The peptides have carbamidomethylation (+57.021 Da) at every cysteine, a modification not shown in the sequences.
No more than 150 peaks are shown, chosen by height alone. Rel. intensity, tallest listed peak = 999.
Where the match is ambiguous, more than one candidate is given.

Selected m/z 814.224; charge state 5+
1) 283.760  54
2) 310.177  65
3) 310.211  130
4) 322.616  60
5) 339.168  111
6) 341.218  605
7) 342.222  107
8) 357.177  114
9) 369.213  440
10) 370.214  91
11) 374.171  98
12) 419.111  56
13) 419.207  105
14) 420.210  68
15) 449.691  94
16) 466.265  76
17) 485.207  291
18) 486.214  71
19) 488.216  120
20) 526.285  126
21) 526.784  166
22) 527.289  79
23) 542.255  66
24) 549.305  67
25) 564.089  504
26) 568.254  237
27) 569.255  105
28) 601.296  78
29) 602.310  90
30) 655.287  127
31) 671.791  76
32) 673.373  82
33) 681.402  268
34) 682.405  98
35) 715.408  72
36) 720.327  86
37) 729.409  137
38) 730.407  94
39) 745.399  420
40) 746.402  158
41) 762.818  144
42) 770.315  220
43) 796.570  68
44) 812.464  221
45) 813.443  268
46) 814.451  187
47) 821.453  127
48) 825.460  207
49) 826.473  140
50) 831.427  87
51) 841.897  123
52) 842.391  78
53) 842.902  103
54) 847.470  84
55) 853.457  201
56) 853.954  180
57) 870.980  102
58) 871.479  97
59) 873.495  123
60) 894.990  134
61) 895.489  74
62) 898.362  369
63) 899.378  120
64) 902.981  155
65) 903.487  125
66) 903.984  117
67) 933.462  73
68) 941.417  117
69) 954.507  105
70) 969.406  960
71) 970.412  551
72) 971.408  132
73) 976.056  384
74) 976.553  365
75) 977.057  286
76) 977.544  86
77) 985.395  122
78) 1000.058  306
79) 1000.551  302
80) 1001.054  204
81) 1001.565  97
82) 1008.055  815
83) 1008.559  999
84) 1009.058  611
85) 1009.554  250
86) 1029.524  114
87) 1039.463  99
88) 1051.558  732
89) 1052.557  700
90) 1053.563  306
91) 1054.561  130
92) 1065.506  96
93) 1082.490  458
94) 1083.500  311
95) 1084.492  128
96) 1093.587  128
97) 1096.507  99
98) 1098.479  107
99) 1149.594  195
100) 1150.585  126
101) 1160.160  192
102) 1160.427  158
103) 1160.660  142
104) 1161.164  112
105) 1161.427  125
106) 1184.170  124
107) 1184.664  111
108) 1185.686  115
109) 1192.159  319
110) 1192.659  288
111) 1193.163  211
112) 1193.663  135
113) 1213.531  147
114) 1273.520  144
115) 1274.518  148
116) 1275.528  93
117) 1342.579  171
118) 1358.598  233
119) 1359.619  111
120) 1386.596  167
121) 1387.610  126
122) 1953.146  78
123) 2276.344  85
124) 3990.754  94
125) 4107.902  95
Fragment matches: y(3) +PM(+15.99)R = 419.207, y(6) +PTK = 745.399, y(7) +K = 873.495, y(10) +QAL = 1185.686, y(14)^2 = 853.457, y(15)^2 +V = 902.981, y(17)^2 +PI = 1008.055, y(21)^2 = 1192.159, b(5) = 568.254, b(6) +S = 655.287, b(7) +D = 770.315, b(8) +Q = 898.362, b(8)^2 = 449.691, b(9) +A = 969.406, b(9)^2 = 485.207, b(10) +I = 1082.490, b(11) +M = 1213.531, b(12) +E = 1342.579, b(12)^2 = 671.791, b(15)^2 +LNL = 841.897, y(6)-CH4SO = 681.402, y(14)-CH4SO^2 = 821.453, y(15)-CH4SO^2 = 870.980, y(17)-CH4SO^2 = 976.056, y(21)-CH4SO^2 = 1160.160, b(20)-H2O^2 = 1065.506, a(9) = 941.417, internal PIV = 310.211, internal ELN-H2O = 339.168, internal LNL = 341.218, internal ELN = 357.177, internal LPTG = 369.213, internal IME = 374.171, internal PTGIP = 466.265, internal MELN = 488.216, internal LNL iso1 = 342.222, internal LPTG iso1 = 370.214, b(5) iso1 = 569.255, y(6)-CH4SO iso1 = 682.405, y(6) iso1 = 746.402, y(14)^2 iso1 = 853.954, y(15)-CH4SO^2 iso1 = 871.479, y(15)^2 iso1 = 903.487, y(15)^2 iso2 = 903.984, b(9) iso1 = 970.412, b(9) iso2 = 971.408, y(17)-CH4SO^2 iso1 = 976.553, y(17)-CH4SO^2 iso2 = 977.057, y(17)^2 iso1 = 1008.559, y(17)^2 iso2 = 1009.058, y(17)^2 iso3 = 1009.554, b(10) iso1 = 1083.500, y(21)-CH4SO^2 iso1 = 1160.660, y(21)-CH4SO^2 iso2 = 1161.164, y(21)^2 iso1 = 1192.659, y(21)^2 iso2 = 1193.163, y(21)^2 iso3 = 1193.663
Assignment: HLEGMSDQAIMELNLPTGIPIVYELDQALKPTKPM(+15.99)R picked at isotope +2
Estimated confidence: probable
Competing matches: nothing close
Mods: oxidation on M35 | Chemical formula: C179H294N46O55S3 | Theoretical neutral mass: 4064.0785 Da | Backbone bonds with an ion: 16 of 35 | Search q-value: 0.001 | Protein's organism: Ovis aries | Measured neutral mass: 4066.084 Da (M+2 peak) | Residues whose order the peaks leave open: H1-M5, L13-L15, P16-I19, P20-I21, Y23-D26, Q27-L29, P31-K33, P34-R36

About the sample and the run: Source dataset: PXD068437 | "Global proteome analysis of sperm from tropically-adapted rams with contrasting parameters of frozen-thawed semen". Organism of origin: Ovis aries. Conditions of this sample: strain: hair sheep. Cleaved with trypsin. Instrument: Q Exactive Plus.